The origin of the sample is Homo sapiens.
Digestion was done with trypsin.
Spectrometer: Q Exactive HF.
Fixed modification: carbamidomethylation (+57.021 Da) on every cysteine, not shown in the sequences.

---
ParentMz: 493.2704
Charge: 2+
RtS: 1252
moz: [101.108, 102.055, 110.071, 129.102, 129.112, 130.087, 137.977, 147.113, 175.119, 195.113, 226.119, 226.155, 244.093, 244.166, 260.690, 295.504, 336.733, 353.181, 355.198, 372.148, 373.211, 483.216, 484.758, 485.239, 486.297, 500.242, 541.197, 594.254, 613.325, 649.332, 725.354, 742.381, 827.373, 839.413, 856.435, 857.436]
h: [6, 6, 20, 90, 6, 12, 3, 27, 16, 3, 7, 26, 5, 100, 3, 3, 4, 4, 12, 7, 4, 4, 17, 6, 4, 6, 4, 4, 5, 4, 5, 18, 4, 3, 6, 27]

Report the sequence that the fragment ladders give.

Precursor record: m/z 493.2704 | charge 2+ | neutral mass 984.526 Da.

Reading from the C-terminal end, the y series starts at water plus a proton (19.018):
y1 147.113: +128.095 = K
y2 244.166: +97.053 = P
y3 373.211: +129.045 = E
y4 486.297: +113.086 = L/I
y 857.436: +371.139 = an unread stretch
Whole peptide (MH+) minus the last y ion: 128.10 = K

Beginning at a proton (1.007), read the b ions from the N-terminus:
b 500.242: +499.235 = an unread stretch
b 613.325: +113.083 = L/I
b 742.381: +129.056 = E
Step from the final b ion to the whole peptide (MH+ - H2O): 225.14 = a gap that may be K + P (this step gives no order)

From these steps alone: K<371.139>LEPK. Each L may be isoleucine.

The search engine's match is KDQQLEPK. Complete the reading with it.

The gap of 371.139 is DQQ, calculated 371.144.
Peptide mass: 984.524 Da (calculated).

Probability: 0.99
Peak identities: 147.113 y1+; 244.166 y2+; 373.211 y3+; 486.297 y4+; 857.436 y7+; 500.242 b4+; 613.325 b5+; 742.381 b6+; 839.413 b7+; 129.102 y1-H2O+; 130.087 y1-NH3+; 226.155 y2-H2O+; 355.198 y3-H2O+; 226.119 b2-H2O+; 483.216 b4-NH3+; 725.354 b6-NH3+; 101.108 a1+; 484.758 prec-NH3++; 244.093 internal DQ; 372.148 internal DQQ; 485.239 internal DQQL; 102.055 immonium E